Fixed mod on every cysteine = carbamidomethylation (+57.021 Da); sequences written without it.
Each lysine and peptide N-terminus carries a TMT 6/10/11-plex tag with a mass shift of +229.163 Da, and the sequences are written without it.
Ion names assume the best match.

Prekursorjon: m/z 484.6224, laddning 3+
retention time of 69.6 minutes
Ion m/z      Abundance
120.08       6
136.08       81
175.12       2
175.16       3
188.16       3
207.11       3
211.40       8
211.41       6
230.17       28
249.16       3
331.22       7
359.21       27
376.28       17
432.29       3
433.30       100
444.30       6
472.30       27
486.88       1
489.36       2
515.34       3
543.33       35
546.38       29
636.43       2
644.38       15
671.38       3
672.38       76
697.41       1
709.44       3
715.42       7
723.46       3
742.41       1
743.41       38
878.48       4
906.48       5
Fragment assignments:
376.28  y1
433.30  y2
546.38  y3
709.44  y4
359.21  b1
472.30  b2
543.33  b3
672.38  b4
743.41  b5
906.48  b6
331.22  a1
444.30  a2
515.34  a3
644.38  a4
715.42  a5
878.48  a6
136.08  immonium Y
230.17  whole tag
First choice: EIAEAYLGK
Estimated probability: 99%
Formula: C61[13C]8H112N12[15N]2O19
Calculated monoisotopic mass: 1450.8437 Da
Error: +1.1 ppm
Backbone bonds with an ion: 8 of 8
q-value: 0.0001
Organism: Mus musculus
Order not fixed by the main ion series: none

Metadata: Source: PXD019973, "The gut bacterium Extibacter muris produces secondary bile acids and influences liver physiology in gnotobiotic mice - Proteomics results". Sample origin: Mus musculus. Experimental condition: material: liver. Proteolysis: trypsin. Instrument for these spectra: Q Exactive HF.